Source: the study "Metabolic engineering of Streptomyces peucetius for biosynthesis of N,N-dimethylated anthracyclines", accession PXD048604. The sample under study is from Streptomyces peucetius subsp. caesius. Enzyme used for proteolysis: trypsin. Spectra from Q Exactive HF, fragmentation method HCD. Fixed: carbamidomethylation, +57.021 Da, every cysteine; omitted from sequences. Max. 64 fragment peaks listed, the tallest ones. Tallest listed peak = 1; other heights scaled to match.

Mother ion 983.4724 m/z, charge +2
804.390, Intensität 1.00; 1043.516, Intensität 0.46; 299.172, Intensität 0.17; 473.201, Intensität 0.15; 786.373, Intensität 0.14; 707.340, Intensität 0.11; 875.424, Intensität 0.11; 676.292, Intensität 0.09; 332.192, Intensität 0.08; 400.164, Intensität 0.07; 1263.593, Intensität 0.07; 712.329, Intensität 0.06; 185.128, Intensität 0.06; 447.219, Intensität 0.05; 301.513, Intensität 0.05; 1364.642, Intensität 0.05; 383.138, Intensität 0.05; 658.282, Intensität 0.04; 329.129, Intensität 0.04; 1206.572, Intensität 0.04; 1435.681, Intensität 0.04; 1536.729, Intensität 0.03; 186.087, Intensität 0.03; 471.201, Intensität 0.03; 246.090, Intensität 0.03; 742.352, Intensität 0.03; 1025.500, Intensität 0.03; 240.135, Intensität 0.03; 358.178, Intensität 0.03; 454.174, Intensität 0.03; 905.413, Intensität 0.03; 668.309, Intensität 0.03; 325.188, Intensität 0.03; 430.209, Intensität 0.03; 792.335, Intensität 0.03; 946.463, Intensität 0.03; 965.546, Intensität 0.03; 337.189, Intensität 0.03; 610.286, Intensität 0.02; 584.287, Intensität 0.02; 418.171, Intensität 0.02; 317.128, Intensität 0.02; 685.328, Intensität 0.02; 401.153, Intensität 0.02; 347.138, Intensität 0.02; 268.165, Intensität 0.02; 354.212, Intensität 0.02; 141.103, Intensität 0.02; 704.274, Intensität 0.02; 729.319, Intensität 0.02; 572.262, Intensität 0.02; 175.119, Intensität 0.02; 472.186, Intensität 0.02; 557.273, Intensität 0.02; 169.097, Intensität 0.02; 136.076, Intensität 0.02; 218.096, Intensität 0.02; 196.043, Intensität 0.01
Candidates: {"IANMTATGYPAAPPYDGQK": "almost certain, 99%"}
Modifications: none
Monoisotopic mass: 1964.9302 Da
Share of listed intensity explained: 82%
Bonds covered: 15 of 18
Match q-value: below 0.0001
Precursor neutral mass: 1964.930 Da
Order taken from the database: I1-A2, G17-K19
Assignments: {"y3": 332.192, "y4": 447.219, "y5": 610.286, "y6": 707.340, "y7": 804.390, "y8": 875.424, "y9": 946.463, "y10": 1043.516, "y11": 1206.572, "y12": 1263.593, "y13": 1364.642, "y14": 1435.681, "y15": 1536.729, "b2": 185.128, "b3": 299.172, "b4": 430.209, "y7-H2O": 786.373, "y10-H2O": 1025.500, "b6-H2O": 584.287, "b7-H2O": 685.328, "b8-H2O": 742.352, "b9-H2O": 905.413, "internal-PA-CO": 141.103, "internal-PA": 169.097, "internal-AN": 186.087, "internal-NM-CO": 218.096, "internal-PAA": 240.135, "internal-NM": 246.090, "internal-ANM": 317.128, "internal-NMT-H2O": 329.129, "internal-PAAP": 337.189, "internal-NMT": 347.138, "internal-PPY": 358.178, "internal-PPYD": 473.201, "internal-PPYDGQ": 658.282, "imm Y": 136.076}